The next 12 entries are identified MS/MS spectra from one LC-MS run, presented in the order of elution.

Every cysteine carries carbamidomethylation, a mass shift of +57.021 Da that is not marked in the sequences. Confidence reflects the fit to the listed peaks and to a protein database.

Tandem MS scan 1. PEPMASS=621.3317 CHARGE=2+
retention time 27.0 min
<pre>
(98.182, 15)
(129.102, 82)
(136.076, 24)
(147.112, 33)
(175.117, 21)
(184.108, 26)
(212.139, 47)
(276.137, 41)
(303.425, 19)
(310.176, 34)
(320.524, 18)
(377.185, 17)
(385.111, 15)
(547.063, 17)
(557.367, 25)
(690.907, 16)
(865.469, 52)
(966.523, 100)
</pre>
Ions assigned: 129.102 is y1-H2O, 136.076 is Imm-Y, 147.112 is y1, 212.139 is b2-CH4SO, 276.137 is b2, 310.176 is y2, 377.185 is b3, 865.469 is y7, 966.523 is y8
Proposed sequence: M[Oxidation]KTTINQVYK, 90%
Mods: oxidation on M1
Backbone bonds with an ion: 4 of 9
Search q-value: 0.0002
Neutral mass: 1240.649 Da

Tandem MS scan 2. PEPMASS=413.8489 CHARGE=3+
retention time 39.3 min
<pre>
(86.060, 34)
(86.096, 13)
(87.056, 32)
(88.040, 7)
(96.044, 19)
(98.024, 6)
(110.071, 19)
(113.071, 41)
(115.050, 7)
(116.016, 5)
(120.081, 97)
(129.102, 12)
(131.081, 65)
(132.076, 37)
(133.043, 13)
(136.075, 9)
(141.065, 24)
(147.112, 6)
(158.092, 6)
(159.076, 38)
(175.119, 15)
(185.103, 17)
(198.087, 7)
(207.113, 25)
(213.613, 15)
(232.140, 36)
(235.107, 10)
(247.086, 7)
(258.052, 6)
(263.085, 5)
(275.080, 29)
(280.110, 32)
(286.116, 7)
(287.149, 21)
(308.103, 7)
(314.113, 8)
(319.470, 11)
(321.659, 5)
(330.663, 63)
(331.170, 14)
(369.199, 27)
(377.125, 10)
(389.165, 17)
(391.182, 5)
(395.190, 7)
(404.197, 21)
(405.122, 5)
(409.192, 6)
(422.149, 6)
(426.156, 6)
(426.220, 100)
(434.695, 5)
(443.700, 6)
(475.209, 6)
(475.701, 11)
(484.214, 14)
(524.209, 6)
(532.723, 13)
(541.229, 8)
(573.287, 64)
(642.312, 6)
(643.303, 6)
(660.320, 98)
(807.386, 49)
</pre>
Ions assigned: 87.056 is Imm-N, 110.071 is Imm-H, 120.081 is Imm-F, 131.081 is a2, 133.043 is Imm-C(cam), 141.065 is b2-H2O, 158.092 is y1-NH3, 159.076 is b2, 175.119 is y1, 185.103 is y3^2, 207.113 is internal-FS-CO, 213.613 is y4^2, 232.140 is y2, 235.107 is internal-FS, 247.086 is internal-NC-CO, 275.080 is internal-NC, 280.110 is internal-CF-CO, 287.149 is y5^2, 308.103 is internal-CF, 321.659 is y6-H2O^2, 330.663 is y6^2, 369.199 is y3, 395.190 is y7-H2O^2, 404.197 is y7^2, 409.192 is y4-NH3, 422.149 is internal-NCF, 426.220 is y4, 475.209 is y8-H2O^2, 475.701 is y8-NH3^2, 484.214 is y8^2, 524.209 is b10-H2O^2, 532.723 is y9-NH3^2, 541.229 is y9^2, 573.287 is y5, 642.312 is y6-H2O, 660.320 is y6, 807.386 is y7
Proposed sequence: GTNCFSFGHGR, 99%
Mods: only the fixed ones
Backbone bonds with an ion: 9 of 10
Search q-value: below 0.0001
Neutral mass: 1238.525 Da

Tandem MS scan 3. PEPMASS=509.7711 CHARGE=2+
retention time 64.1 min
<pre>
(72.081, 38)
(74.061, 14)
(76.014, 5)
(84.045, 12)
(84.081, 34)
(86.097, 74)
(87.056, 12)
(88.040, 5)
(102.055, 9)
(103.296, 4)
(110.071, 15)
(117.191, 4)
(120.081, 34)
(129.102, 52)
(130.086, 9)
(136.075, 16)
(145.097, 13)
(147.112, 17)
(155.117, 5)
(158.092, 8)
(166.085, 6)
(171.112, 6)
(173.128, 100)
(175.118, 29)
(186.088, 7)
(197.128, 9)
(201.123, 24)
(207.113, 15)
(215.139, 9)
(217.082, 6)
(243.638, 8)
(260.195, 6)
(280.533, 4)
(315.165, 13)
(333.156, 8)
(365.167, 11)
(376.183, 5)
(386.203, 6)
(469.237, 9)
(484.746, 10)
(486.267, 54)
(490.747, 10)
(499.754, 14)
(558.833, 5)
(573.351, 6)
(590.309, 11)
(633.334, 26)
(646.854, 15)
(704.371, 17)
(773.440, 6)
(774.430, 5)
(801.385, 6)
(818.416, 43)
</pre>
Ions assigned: 72.081 is Imm-V, 86.097 is Imm-L/I, 87.056 is Imm-N, 88.040 is Imm-D, 120.081 is Imm-F, 158.092 is y1-NH3, 173.128 is a2, 175.118 is y1, 186.088 is internal-NA, 197.128 is internal-PV, 201.123 is b2, 243.638 is y4^2, 315.165 is b3, 333.156 is internal-NAF, 386.203 is b4, 469.237 is y4-NH3, 486.267 is y4, 633.334 is y5, 704.371 is y6, 801.385 is y7-NH3, 818.416 is y7
Proposed sequence: SINAFPVDR, 99%
Mods: none
Backbone bonds with an ion: 5 of 8
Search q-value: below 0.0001
Neutral mass: 1017.528 Da

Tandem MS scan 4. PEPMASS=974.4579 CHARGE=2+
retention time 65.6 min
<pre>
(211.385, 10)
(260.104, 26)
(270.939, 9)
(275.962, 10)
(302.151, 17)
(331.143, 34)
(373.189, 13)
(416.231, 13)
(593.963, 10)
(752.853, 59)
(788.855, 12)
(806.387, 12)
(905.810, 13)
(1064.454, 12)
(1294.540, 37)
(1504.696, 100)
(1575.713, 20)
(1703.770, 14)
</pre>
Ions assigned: 260.104 is internal-MGA, 302.151 is b3, 331.143 is internal-MGAA, 373.189 is b4, 752.853 is y12^2, 806.387 is y6, 1064.454 is y8, 1294.540 is y10, 1504.696 is y12, 1575.713 is y13, 1703.770 is y15
Proposed sequence: IMGAAPITEEEENEMKR, 90%
Mods: none
Backbone bonds with an ion: 7 of 16
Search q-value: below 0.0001
Neutral mass: 1946.901 Da

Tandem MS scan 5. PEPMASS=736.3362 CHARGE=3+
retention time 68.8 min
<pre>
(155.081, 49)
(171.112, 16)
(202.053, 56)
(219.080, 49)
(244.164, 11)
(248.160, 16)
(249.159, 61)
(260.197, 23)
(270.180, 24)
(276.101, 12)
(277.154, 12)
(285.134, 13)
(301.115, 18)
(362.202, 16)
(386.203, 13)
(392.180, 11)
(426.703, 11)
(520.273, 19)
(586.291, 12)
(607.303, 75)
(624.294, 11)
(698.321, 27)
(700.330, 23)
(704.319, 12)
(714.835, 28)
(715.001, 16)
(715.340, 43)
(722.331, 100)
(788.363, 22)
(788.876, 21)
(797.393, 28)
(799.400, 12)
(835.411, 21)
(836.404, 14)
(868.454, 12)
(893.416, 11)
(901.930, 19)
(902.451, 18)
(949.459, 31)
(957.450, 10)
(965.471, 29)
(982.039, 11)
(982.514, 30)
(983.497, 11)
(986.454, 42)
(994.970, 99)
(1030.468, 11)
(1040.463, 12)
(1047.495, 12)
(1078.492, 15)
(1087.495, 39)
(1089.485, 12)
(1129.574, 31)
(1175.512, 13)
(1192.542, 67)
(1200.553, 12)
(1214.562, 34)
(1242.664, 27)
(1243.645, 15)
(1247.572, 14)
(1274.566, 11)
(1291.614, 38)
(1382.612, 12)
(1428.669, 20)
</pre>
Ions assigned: 155.081 is b2-CH4SO, 219.080 is b2, 248.160 is y2, 276.101 is b3, 285.134 is internal-FH, 301.115 is internal-GEN, 362.202 is y3, 520.273 is y5, 607.303 is y6, 704.319 is y7-H2O, 714.835 is y13^2, 715.001 is prec-CH4SO^3, 715.340 is b7-CH4SO, 722.331 is y7, 788.363 is y14^2, 835.411 is y8, 836.404 is y15-NH3^2, 893.416 is y16-NH3^2, 901.930 is y16^2, 949.459 is y9, 957.450 is y17-H2O^2, 986.454 is y18-NH3^2, 994.970 is y18^2, 1078.492 is y10, 1175.512 is y11-NH3, 1192.542 is y11, 1274.566 is y12-NH3, 1291.614 is y12, 1428.669 is y13
Proposed sequence: AM[Oxidation]GENIFHVNENIDSGTNTK, 99%
Mods: oxidation on M2
Backbone bonds with an ion: 15 of 19
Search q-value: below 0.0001
Neutral mass: 2205.987 Da

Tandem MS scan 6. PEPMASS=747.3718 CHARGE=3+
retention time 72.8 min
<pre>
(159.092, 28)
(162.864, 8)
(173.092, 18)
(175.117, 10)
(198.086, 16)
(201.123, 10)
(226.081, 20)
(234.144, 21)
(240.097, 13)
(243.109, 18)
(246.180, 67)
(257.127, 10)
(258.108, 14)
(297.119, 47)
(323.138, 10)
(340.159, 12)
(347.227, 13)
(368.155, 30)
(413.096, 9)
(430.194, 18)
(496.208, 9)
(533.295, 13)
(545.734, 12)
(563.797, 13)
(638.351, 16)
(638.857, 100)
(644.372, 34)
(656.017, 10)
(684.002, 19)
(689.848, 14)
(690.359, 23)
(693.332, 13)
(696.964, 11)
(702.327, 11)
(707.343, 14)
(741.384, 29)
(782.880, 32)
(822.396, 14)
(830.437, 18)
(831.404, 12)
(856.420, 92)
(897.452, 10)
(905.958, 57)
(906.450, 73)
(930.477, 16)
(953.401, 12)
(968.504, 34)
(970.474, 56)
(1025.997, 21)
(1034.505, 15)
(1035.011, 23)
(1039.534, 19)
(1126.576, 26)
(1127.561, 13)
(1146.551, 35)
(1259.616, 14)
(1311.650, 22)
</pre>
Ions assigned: 173.092 is b2, 175.117 is y1, 430.194 is b4, 644.372 is y6, 689.848 is y12^2, 741.384 is y7-H2O, 782.880 is y14^2, 830.437 is y8, 856.420 is y15^2, 897.452 is y16-NH3^2, 905.958 is y16^2, 970.474 is y17^2, 1025.997 is y18-NH3^2, 1034.505 is y18^2, 1035.011 is y18^2+i
Proposed sequence: TAQEVFADRTYQADGTLTPR, 90%
Mods: none
Backbone bonds with an ion: 9 of 19
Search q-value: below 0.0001
Neutral mass: 2239.094 Da

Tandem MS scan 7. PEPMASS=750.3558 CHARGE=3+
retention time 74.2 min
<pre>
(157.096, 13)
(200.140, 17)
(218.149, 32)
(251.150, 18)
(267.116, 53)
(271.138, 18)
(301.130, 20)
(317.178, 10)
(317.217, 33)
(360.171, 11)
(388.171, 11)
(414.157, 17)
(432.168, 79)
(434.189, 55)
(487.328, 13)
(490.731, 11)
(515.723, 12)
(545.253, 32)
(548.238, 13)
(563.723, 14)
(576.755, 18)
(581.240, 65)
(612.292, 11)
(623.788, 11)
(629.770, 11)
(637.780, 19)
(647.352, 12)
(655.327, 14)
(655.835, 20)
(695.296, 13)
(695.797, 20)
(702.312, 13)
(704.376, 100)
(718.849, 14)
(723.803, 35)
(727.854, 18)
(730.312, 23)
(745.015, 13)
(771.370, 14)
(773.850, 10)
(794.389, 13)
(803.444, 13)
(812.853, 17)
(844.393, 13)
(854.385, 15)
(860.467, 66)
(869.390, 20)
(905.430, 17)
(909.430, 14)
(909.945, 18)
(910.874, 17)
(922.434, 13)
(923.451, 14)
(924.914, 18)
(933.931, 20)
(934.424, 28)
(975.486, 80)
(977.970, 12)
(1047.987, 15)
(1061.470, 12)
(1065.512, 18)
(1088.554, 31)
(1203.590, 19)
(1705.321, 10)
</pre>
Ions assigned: 157.096 is internal-GV, 200.140 is y2-H2O, 218.149 is y2, 251.150 is internal-HL, 267.116 is a2, 301.130 is internal-YH, 317.217 is y3, 414.157 is b3-H2O, 432.168 is b3, 487.328 is y5, 545.253 is b4, 581.240 is b9^2, 637.780 is b10^2, 647.352 is y6, 695.296 is b11^2, 695.797 is b11^2+i, 704.376 is y7, 718.849 is y14-H2O^2, 723.803 is b12^2, 727.854 is y14^2, 771.370 is y15^2, 803.444 is y8, 844.393 is y16-NH3^2, 860.467 is y9, 909.430 is y17^2, 975.486 is y10, 977.970 is y18^2, 1203.590 is y12
Proposed sequence: MYHLYSHNDLDGVGCGIVAK, 99%
Mods: only the fixed ones
Backbone bonds with an ion: 15 of 19
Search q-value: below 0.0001
Neutral mass: 2248.046 Da

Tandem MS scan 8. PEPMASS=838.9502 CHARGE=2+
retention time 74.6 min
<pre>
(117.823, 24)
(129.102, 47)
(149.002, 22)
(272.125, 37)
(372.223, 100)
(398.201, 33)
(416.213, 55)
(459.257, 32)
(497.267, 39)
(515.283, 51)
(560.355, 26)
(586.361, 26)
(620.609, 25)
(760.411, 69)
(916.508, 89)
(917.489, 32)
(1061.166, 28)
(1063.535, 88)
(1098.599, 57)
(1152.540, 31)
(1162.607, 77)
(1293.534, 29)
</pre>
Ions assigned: 129.102 is y1-H2O, 372.223 is y4, 398.201 is b5-H2O, 416.213 is b5, 459.257 is y5, 497.267 is b6-H2O, 515.283 is b6, 760.411 is y8, 916.508 is y10, 917.489 is b10, 1063.535 is y11, 1162.607 is y12
Proposed sequence: VTSGAVVM[Oxidation]GVSTLSPAGK, 90%
Mods: oxidation on M8
Backbone bonds with an ion: 7 of 17
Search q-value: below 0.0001
Neutral mass: 1675.886 Da

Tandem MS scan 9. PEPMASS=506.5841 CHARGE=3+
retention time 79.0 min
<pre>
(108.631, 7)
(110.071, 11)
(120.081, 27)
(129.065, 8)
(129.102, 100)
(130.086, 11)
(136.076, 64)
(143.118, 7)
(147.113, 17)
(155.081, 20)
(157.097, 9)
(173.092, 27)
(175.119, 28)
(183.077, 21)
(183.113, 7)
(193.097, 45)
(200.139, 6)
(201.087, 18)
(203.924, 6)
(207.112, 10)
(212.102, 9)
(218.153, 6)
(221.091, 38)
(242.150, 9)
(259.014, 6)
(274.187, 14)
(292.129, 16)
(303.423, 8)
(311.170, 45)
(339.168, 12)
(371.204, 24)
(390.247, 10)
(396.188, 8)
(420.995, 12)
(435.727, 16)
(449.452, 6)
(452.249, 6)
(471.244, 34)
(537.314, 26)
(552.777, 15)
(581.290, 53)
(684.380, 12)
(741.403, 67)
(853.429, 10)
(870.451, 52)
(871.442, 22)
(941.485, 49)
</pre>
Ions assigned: 120.081 is Imm-F, 129.065 is internal-AG, 129.102 is internal-GV-CO, 136.076 is Imm-Y, 157.097 is internal-GV, 173.092 is a2, 175.119 is y1, 183.077 is b2-H2O, 193.097 is internal-GY-CO, 201.087 is b2, 221.091 is internal-GY, 292.129 is internal-GYA, 339.168 is b4-H2O, 371.204 is y6^2, 390.247 is y3, 396.188 is b5-H2O, 435.727 is y7^2, 471.244 is y8^2, 537.314 is y4, 552.777 is y9^2, 581.290 is y10^2, 684.380 is y5, 741.403 is y6, 853.429 is y7-NH3, 870.451 is y7, 941.485 is y8
Proposed sequence: EAGVGYAEGFFSKR, 99%
Mods: none
Backbone bonds with an ion: 10 of 13
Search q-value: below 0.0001
Neutral mass: 1516.730 Da

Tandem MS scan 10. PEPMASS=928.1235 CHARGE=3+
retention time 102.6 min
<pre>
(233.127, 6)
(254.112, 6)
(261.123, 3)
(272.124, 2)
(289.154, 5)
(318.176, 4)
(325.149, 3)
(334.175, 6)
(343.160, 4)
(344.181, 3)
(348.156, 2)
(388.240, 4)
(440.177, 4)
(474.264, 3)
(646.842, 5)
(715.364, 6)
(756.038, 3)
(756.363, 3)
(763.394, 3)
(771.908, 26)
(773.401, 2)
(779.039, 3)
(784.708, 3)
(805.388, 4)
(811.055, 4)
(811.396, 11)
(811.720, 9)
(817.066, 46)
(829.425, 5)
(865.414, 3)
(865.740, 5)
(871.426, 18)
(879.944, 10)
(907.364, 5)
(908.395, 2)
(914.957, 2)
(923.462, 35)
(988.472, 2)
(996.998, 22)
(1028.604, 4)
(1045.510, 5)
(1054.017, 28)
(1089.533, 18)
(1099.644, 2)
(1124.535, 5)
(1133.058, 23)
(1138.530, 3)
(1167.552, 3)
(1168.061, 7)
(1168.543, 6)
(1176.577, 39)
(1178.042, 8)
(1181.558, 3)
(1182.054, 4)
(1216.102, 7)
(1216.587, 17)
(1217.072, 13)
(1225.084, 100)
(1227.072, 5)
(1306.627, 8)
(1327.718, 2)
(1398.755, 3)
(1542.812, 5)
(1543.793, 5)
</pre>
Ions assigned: 233.127 is internal-YP-CO, 254.112 is internal-PSS-H2O, 261.123 is internal-YP, 272.124 is internal-PSS, 334.175 is b3, 343.160 is internal-PSSA, 348.156 is internal-YPS, 388.240 is y3, 646.842 is y11^2, 715.364 is y12^2, 763.394 is y13-NH3^2, 771.908 is y13^2, 817.066 is y22^3, 829.425 is y14^2, 865.414 is b17-H2O^2, 871.426 is y15-NH3^2, 879.944 is y15^2, 914.957 is y16-NH3^2, 923.462 is y16^2, 988.472 is y17-NH3^2, 996.998 is y17^2, 1045.510 is y18-NH3^2, 1054.017 is y18^2, 1089.533 is y19^2, 1124.535 is b21-H2O^2, 1133.058 is y20^2, 1167.552 is y21-H2O^2, 1168.061 is y21-NH3^2, 1176.577 is y21^2, 1216.102 is y22-H2O^2, 1216.587 is y22-NH3^2, 1225.084 is y22^2, 1306.627 is y23^2, 1542.812 is y13
Proposed sequence: GIYPSSANFSTDLHSLGQYVQEGRR, 99%
Mods: none
Backbone bonds with an ion: 14 of 24
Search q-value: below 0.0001
Neutral mass: 2781.349 Da

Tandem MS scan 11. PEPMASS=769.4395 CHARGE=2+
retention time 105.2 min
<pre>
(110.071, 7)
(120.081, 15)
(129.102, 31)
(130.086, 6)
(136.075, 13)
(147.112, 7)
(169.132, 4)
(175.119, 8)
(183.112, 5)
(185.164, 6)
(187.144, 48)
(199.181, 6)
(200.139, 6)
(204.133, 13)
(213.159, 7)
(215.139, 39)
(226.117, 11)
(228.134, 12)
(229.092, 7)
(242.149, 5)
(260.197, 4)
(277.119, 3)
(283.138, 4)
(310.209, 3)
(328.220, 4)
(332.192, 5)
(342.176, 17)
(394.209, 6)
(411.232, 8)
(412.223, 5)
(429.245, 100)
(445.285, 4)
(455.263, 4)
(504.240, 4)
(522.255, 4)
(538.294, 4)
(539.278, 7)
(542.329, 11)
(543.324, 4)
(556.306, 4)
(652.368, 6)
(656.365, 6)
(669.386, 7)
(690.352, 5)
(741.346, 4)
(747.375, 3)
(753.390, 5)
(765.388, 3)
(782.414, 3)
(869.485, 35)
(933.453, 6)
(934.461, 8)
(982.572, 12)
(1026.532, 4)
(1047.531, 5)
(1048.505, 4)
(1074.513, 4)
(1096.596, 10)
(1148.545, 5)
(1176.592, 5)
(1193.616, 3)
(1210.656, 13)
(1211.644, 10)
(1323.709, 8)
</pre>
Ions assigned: 129.102 is y1-H2O, 130.086 is y1-NH3, 147.112 is y1, 185.164 is internal-LV-CO, 187.144 is a2, 200.139 is internal-LN-CO, 204.133 is y2, 213.159 is internal-LV, 215.139 is b2, 226.117 is internal-PQ, 228.134 is internal-LN, 229.092 is internal-NN, 283.138 is internal-PQG, 310.209 is b3-H2O, 328.220 is b3, 332.192 is y3, 342.176 is internal-LNN, 411.232 is y4-H2O, 412.223 is y4-NH3, 429.245 is y4, 455.263 is internal-LLNN, 538.294 is b5-H2O, 539.278 is b5-NH3, 542.329 is y5, 556.306 is b5, 652.368 is b6-NH3, 656.365 is y6, 669.386 is b6, 753.390 is y7-NH3, 869.485 is y8, 982.572 is y9, 1096.596 is y10, 1193.616 is y11-NH3, 1210.656 is y11
Proposed sequence: TLLNNLVNNLPQGK, 99%
Mods: none
Backbone bonds with an ion: 11 of 13
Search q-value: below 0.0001
Neutral mass: 1536.864 Da

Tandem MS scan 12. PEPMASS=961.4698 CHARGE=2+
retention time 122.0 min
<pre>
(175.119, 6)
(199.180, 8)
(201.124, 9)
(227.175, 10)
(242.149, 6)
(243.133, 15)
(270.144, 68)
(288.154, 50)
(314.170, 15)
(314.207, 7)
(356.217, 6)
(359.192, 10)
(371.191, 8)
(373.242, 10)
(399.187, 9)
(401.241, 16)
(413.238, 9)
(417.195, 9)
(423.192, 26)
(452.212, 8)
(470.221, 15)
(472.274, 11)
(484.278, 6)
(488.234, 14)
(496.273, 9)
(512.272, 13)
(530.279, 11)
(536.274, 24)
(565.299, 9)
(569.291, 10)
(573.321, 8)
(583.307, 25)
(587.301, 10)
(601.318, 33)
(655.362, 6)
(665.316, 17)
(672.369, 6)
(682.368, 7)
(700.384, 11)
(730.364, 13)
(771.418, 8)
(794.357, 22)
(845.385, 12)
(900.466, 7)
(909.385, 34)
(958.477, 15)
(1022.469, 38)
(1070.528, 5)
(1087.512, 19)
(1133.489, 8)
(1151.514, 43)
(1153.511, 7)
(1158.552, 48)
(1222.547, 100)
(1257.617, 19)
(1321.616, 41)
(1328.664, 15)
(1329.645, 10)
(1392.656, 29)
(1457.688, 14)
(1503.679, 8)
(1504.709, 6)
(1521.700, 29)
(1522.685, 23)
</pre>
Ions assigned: 199.180 is internal-LI-CO, 201.124 is internal-SL, 227.175 is internal-LI, 242.149 is internal-AVA, 243.133 is internal-IE, 270.144 is b3-H2O, 288.154 is b3, 314.170 is internal-IEA, 314.207 is internal-SLI, 356.217 is internal-LIE, 359.192 is y3-CH4SO, 371.191 is internal-EAVA, 373.242 is a4, 401.241 is b4, 413.238 is internal-IEAV, 423.192 is y3, 472.274 is y4-CH4SO, 512.272 is b5-H2O, 530.279 is b5, 536.274 is y4, 573.321 is a6, 583.307 is b6-H2O, 601.318 is b6, 665.316 is y5, 700.384 is b7, 730.364 is y6-CH4SO, 771.418 is b8, 794.357 is y6, 845.385 is y7-CH4SO, 900.466 is b9, 909.385 is y7, 958.477 is y8-CH4SO, 1022.469 is y8, 1087.512 is y9-CH4SO, 1151.514 is y9, 1158.552 is y10-CH4SO, 1222.547 is y10, 1257.617 is b12, 1321.616 is y11, 1392.656 is y12, 1457.688 is y13-CH4SO, 1503.679 is y13-H2O, 1521.700 is y13
Proposed sequence: SSLIEAVAELDEELM[Oxidation]EK, 99%
Mods: oxidation on M15
Backbone bonds with an ion: 12 of 16
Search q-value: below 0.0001
Neutral mass: 1920.925 Da

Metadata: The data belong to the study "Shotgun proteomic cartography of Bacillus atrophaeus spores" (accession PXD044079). organism=Bacillus atrophaeus ATCC 9372. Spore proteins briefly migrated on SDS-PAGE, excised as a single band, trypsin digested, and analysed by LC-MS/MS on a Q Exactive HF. Sample conditions: strain: ATCC 9372; material: spores; extract: SDS-PAGE single band, trypsin digest. The digestion used trypsin. Note that the instrument was Q Exactive HF.